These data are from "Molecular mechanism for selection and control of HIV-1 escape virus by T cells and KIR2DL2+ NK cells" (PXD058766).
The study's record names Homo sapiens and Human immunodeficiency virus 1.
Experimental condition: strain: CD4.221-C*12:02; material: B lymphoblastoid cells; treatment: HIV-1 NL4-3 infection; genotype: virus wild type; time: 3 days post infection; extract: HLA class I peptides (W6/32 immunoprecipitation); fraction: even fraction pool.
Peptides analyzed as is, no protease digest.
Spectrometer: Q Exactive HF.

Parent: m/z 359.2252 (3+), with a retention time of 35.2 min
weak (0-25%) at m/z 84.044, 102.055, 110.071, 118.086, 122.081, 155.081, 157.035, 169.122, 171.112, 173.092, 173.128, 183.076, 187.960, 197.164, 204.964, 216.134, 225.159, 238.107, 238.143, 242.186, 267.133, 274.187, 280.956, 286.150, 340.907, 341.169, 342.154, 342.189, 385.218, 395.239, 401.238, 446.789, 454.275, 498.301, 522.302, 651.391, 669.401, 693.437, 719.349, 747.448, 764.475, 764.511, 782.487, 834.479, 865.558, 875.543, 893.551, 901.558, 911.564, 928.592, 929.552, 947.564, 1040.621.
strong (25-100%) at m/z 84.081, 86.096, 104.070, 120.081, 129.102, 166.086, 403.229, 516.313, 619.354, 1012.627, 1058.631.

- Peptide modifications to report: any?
  No reportable modification.

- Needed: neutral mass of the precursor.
  First m/z − 1.00728, then × 3: 1074.654 Da.

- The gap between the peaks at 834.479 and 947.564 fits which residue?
  The gap is 113.085, which matches leucine or isoleucine (L/I), residue mass 113.084.

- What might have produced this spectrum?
  #1 KLSKPRVTF 0.99

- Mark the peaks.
  84.08 imm. K-NH3 | 86.10 imm. L/I | 120.08 imm. F | 619.35 y5+ | 166.09 y1+ | 947.56 y8+ | 834.48 y7+ | 747.45 y6+ | 893.55 b8-NH3+ | 225.16 b2-NH3+ | 693.44 b6-NH3+ | 454.28 internal-PRVT | 267.13 y2+ | 446.79 b8-H2O++ | 929.55 y8-H2O+ | 522.30 y4+ | 242.19 b2+

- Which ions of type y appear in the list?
  y1, y2, y4, y5, y6, y7 and y8.

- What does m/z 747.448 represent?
  The peak at m/z 747.448 belongs to y6+, i.e. the last 6 residues (KPRVTF), charge 1+.

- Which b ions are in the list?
  b2.